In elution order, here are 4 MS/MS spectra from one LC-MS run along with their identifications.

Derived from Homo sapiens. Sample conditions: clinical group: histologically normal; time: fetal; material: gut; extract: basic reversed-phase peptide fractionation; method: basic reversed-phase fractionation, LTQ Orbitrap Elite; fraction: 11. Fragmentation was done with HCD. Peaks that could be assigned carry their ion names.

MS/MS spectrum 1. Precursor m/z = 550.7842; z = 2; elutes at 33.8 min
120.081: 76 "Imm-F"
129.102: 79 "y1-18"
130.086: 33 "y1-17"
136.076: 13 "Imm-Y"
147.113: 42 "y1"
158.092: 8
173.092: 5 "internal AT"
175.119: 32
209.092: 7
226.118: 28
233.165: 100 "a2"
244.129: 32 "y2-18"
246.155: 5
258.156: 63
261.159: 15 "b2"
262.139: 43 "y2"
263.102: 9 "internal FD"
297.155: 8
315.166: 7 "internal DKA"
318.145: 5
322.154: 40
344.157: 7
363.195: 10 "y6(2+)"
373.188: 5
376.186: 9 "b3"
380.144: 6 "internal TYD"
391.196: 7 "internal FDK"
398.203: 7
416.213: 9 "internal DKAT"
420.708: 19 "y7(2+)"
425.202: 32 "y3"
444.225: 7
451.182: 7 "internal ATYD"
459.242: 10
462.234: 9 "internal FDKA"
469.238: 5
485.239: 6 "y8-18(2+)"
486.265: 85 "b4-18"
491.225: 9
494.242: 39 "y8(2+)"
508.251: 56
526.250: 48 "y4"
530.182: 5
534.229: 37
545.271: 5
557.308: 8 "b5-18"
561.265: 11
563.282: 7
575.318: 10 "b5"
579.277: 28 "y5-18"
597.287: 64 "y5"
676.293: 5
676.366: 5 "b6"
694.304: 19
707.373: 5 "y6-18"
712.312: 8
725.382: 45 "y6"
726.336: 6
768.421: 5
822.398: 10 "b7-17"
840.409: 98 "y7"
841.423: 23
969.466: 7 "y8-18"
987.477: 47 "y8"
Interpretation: LFDKATYDK
Match probability: 0.99
Modified residues: none
Precursor mass error: -1.0 ppm
Share of listed intensity explained: 71%
Protein match: Small ribosomal subunit protein eS25 (RPS25, P62851)
Protein positions: 49-57
Order taken from the database: none

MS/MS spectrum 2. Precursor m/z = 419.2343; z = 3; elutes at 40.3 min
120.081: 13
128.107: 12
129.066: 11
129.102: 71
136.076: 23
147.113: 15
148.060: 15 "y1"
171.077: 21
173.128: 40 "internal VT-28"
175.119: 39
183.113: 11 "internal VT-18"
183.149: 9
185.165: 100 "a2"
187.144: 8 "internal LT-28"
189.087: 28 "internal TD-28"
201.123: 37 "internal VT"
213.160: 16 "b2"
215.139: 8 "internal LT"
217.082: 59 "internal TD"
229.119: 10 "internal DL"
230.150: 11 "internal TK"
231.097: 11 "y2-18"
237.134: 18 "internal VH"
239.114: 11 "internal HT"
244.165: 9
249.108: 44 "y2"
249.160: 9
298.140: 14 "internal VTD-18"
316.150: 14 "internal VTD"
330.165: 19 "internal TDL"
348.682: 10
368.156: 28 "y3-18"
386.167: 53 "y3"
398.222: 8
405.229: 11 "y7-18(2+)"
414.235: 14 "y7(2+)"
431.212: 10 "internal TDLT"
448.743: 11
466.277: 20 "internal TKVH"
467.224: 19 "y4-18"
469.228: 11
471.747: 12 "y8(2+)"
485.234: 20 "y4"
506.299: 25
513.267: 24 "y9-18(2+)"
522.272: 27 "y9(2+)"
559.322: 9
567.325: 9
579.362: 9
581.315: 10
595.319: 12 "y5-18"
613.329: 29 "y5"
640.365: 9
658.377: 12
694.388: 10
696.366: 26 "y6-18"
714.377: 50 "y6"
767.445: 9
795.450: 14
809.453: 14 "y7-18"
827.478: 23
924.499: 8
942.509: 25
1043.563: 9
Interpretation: LVTDLTKVHTE
Match probability: 0.99
Modified residues: none
Precursor mass error: -0.7 ppm
Share of listed intensity explained: 65%
Protein match: Albumin (ALB, P02768)
Protein positions: 258-268
Order taken from the database: L1-V2

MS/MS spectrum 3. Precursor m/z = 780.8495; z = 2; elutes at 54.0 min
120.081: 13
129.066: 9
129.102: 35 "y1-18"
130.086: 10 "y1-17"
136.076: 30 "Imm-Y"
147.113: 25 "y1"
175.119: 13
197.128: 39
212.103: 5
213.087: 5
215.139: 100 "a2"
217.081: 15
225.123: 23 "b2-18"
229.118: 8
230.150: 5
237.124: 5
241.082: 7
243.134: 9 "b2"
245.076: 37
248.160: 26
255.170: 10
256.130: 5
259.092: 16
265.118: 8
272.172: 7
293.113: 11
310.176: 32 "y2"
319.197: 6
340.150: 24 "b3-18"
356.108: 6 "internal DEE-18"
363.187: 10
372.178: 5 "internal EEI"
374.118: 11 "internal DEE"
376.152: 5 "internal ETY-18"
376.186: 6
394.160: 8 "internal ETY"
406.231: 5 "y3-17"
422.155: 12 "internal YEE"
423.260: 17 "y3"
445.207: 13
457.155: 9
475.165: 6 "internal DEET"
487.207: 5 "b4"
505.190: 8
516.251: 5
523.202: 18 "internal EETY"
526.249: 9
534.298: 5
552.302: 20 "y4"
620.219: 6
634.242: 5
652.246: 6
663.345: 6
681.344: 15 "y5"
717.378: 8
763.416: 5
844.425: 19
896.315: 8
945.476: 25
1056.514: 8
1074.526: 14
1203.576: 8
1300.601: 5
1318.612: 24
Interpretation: EIDEETYEEIYK
Match probability: 0.99
Modified residues: none
Precursor mass error: -2.2 ppm
Share of listed intensity explained: 48%
Protein match: U6 snRNA-associated Sm-like protein LSm3 (LSM3, P62310)
Protein positions: 65-76
Order taken from the database: E1-I2, D3-E4, E5-Y7

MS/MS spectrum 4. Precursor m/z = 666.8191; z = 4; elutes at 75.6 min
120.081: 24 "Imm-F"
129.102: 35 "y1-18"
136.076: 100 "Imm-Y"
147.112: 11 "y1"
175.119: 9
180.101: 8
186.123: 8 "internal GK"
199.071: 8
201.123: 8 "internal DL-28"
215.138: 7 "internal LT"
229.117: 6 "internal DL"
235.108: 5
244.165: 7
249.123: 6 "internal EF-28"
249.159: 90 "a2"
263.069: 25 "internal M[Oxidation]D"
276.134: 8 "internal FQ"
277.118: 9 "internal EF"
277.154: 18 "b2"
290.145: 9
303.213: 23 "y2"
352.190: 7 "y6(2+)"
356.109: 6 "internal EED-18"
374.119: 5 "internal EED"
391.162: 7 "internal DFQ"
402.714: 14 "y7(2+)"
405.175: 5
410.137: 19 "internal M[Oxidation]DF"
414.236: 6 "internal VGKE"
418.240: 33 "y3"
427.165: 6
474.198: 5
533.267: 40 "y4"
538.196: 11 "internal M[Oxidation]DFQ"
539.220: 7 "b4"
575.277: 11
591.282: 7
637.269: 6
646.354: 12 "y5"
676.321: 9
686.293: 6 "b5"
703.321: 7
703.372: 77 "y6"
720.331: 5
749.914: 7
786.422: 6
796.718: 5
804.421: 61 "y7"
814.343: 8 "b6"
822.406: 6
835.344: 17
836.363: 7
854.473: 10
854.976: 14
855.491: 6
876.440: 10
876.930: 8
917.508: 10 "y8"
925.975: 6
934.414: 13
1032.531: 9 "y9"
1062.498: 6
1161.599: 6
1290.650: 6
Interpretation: YIM[Oxidation]DFQVGKEFEEDLTGIDDRK
Match probability: 0.99
Modified residues: oxidation on M3
Precursor mass error: +1.8 ppm
Share of listed intensity explained: 75%
Protein match: Retinol-binding protein 1 (RBP1, P09455)
Protein positions: 61-82
Order taken from the database: Y1-I2, M3-D4, V7-E13